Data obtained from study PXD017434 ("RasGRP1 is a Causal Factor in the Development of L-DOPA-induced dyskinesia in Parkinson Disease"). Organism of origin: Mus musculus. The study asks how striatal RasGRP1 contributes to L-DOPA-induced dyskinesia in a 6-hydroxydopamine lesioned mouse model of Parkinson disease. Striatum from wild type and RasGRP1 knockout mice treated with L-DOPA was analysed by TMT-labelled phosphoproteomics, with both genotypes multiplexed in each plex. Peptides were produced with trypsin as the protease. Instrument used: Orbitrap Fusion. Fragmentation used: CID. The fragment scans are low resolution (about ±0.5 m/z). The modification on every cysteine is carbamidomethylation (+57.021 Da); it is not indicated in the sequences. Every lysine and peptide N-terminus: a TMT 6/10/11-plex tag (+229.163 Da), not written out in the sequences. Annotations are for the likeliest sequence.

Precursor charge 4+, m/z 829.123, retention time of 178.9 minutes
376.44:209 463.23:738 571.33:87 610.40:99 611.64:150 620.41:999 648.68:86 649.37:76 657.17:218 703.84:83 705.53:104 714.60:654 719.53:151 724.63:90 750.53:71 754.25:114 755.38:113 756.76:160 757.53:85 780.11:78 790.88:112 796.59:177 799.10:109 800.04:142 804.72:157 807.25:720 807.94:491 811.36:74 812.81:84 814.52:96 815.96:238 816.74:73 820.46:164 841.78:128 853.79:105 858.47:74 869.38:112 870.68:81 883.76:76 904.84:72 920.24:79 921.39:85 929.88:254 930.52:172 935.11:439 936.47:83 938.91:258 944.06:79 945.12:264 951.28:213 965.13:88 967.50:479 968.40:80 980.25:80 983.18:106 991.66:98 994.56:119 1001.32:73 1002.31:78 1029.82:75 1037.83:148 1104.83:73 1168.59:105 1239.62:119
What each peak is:
mz,ion
376.44,y1 +K
463.23,y2 +S
610.40,y3 +F
724.63,y4 +N
714.60,y10^2
807.25,y11^2 +W
929.88,y14^2 +GST
994.56,y15^2 +E
754.25,b4
967.50,b6 +NV
1168.59,b8 +SN
1239.62,b9 +A
620.41,b9^2
756.76,b12^2 +SEG
944.06,b15^2 +STW
936.47,y6-H2O
935.11,b15-H2O^2
804.72,prec-H3PO4^4
968.40,b6 M+1
Putative peptide: TS(+79.97)QQNVSNASEGSTWNPFDDDNFSK
Probability correct: 70%
Lower-ranked matches: T(+79.97)SQQNVSNASEGSTWNPFDDDNFSK 20%; TSQQNVS(+79.97)NASEGSTWNPFDDDNFSK 10%
The site of the modification is ambiguous.
Protein match: AP2-associated protein kinase 1 (Aak1, Q3UHJ0) | Protein positions: 679-703 | Taxon: Mus musculus | Observed mass: 3312.463 Da